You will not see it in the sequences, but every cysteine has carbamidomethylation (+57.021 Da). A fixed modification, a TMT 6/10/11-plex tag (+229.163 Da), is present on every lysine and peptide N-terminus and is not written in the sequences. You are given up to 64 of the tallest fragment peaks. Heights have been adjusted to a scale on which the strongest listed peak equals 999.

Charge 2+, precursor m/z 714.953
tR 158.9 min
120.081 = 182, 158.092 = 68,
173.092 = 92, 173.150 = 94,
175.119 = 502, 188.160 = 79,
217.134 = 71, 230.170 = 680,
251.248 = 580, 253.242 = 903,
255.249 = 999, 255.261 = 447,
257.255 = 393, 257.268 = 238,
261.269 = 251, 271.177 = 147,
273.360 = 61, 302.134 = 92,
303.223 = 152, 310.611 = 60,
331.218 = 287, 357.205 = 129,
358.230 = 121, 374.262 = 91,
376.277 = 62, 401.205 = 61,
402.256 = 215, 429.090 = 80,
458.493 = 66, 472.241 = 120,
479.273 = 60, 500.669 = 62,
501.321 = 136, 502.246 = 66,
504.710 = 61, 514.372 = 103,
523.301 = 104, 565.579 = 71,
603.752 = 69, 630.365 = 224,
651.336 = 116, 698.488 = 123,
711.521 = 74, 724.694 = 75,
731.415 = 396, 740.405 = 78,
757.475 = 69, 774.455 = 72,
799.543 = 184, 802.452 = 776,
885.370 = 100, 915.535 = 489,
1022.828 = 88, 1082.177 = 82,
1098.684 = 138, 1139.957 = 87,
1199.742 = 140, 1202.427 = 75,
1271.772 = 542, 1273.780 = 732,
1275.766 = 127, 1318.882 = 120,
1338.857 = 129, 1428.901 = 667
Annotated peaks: 158.092 = y1-NH3+, 175.119 = y1+, 230.170 = cleaved tag, 271.177 = y2-NH3+, 302.134 = internal ETA, 303.223 = a1+, 331.218 = b1+, 374.262 = a2+, 401.205 = internal AVET, 402.256 = b2+, 501.321 = b3+, 514.372 = y4+, 630.365 = b4+, 698.488 = y6+, 731.415 = b5+, 774.455 = a6+, 799.543 = y7+, 802.452 = b6+, 915.535 = b7+, 1098.684 = y10+, 1428.901 = precursor+
Candidates, best first:
  TAVETAILLLR: 99%
PTMs: only the fixed ones; Chemical formula: C62[13C]4H118N15[15N]O18; Monoisotopic mass: 1427.8915 Da; Explained intensity: 41%; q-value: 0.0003; Precursor neutral mass: 1427.891 Da; Residues whose order the peaks leave open: none

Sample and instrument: The biological source of the sample is Cyprinodon variegatus. Sample details: run type: fraction series; material: liver; sex: male; TMT mix: 5 ethinyl estradiol 100 ng/L pools and 5 solvent control (DMSO) pools; time: 7 days exposure. Proteins were proteolysed with trypsin. The instrument in this experiment was LTQ Orbitrap Elite.